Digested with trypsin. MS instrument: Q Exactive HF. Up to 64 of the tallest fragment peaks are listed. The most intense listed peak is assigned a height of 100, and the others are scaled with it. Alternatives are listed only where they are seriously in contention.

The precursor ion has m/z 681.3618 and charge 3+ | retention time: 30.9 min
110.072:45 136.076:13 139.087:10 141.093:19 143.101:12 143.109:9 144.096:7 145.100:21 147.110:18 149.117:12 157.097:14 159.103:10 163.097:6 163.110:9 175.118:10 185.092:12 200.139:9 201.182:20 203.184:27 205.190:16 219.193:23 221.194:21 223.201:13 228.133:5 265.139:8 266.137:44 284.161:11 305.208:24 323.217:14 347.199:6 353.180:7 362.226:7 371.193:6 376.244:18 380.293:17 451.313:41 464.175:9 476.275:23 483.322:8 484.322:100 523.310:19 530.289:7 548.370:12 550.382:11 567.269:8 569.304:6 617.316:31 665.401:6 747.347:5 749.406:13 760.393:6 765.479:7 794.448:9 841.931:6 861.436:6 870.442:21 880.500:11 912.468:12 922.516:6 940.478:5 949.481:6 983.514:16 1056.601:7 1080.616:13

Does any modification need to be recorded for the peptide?
Yes. Reportable: an iTRAQ 8-plex tag on the N-terminus and an iTRAQ 8-plex tag on K12.

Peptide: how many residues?
A total of 12 residues.

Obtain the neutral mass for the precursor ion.
The neutral mass is 2041.064 Da, from (m/z − 1.00728) × 3.

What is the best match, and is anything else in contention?
(itraq8)-AFPEYAHQEDVK(itraq8)
P(correct): 99%

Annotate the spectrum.
imm H = 110.072, imm Y = 136.076, intact tag = 305.208, b1 = 376.244, y1 = 451.313, b2 = 523.310, y6^2+ = 530.289, y2 = 550.382, y3 = 665.401, b4 = 749.406, y10^2+ = 760.393, y4 = 794.448, b5 = 912.468, y5 = 922.516, b6 = 983.514

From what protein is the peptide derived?
Serpin 3 (A0A0A0U6U7), residues 28 to 39; it is shared, with other genes numbering 1.

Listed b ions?
b1, b2, b4, b5 and b6.

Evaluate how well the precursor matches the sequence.
Expected m/z 681.3649; deviation -4.6 ppm.